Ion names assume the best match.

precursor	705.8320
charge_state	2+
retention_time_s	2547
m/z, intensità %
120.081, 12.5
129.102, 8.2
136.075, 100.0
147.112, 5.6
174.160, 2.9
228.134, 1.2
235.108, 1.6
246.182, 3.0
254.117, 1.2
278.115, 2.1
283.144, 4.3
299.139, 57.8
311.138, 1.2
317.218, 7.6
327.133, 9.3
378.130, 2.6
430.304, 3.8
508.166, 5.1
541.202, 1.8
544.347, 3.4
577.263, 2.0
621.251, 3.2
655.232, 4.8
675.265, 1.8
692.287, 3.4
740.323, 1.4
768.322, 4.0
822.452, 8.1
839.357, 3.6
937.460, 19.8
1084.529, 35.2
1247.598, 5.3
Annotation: immonium F = 120.081, y1-18 = 129.102, immonium Y = 136.075, y1 = 147.112, int NI = 228.134, y2 = 246.182, int YN = 278.115, int YF-28 = 283.144, a2 = 299.139, int YF = 311.138, y3 = 317.218, b2 = 327.133, int FDD = 378.130, y4 = 430.304, int DDYN = 508.166, y5 = 544.347, y8 = 937.460, y9 = 1084.529, y10 = 1247.598
Sequence: YYFDDYNIAVK
Certainty: 0.99
Molecular formula: C68H91N13O20 | Backbone bonds with an ion: 8 of 10 | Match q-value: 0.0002 | Neutral mass: 1409.649 Da

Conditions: Proteins were proteolysed with trypsin.